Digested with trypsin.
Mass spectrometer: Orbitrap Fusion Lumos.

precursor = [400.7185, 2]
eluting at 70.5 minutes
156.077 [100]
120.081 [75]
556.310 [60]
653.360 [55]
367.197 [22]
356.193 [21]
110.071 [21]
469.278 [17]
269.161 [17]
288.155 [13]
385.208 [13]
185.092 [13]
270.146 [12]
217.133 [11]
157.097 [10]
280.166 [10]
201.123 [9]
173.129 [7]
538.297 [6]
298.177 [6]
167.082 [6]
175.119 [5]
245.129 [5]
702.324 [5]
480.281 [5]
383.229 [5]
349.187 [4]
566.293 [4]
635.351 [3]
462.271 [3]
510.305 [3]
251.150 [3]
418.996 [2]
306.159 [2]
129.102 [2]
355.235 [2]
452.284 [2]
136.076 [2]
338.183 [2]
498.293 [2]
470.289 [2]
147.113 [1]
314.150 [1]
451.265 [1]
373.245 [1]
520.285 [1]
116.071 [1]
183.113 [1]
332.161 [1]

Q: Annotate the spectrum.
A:
| m/z | ion |
|---|---|
| 156.08 | y(1) +H |
| 269.16 | y(2) +I |
| 356.19 | y(3) +S |
| 469.28 | y(4) +L |
| 556.31 | y(5) +S |
| 653.36 | y(6) +P |
| 245.13 | b(2) +FP |
| 332.16 | b(3) +S |
| 251.15 | y(2)-H2O |
| 338.18 | y(3)-H2O |
| 451.27 | y(4)-H2O |
| 538.30 | y(5)-H2O |
| 635.35 | y(6)-H2O |
| 314.15 | b(3)-H2O |
| 217.13 | a(2) |
| 157.10 | int(PS-CO) |
| 167.08 | int(PS-H2O) |
| 173.13 | int(SL-CO) |
| 183.11 | int(SL-H2O) |
| 185.09 | int(PS) |
| 201.12 | int(SL) |
| 270.15 | int(SLS-H2O) |
| 280.17 | int(PSL-H2O) |
| 288.16 | int(SLS) |
| 298.18 | int(PSL) |
| 385.21 | int(PSLS) |
| 498.29 | int(PSLSI) |
| 110.07 | imm H |
| 120.08 | imm F |

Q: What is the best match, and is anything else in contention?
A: FPSLSIH (very strong, 99%)

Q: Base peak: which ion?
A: You are looking at y(1) at m/z 156.077, which corresponds to the last residue (H), charge 1+.

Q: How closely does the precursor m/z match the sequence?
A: By calculation the m/z is 400.7187, which means an error of -0.5 ppm.

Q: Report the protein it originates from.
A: Peptidase M20 dimerisation domain-containing protein (g.20345, A0A1B6FBB2, Cuerna arida), residues 254 to 260 (other genes whose proteins hold it: 3).